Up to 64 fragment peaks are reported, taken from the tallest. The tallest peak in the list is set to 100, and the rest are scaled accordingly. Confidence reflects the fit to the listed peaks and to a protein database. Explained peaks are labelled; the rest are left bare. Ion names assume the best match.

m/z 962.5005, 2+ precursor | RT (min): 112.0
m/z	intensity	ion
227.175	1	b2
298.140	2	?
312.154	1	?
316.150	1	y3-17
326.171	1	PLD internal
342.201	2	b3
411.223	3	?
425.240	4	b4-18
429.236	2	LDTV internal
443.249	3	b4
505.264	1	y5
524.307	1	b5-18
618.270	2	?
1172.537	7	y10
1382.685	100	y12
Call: LLDTVPLDYEFLATEGK
How sure: probable, 90%
Modifications: none
Formula: C89H138N18O29
Bonds covered: 6 of 16
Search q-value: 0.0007
Organism: Homo sapiens
Precursor neutral mass: 1922.986 Da
Stretches of unproven order: P6-L7, D8-L12, A13-K17

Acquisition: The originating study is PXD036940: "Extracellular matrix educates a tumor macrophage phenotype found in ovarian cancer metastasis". Source organism: Homo sapiens. The digestion used trypsin. Instrument: Q Exactive.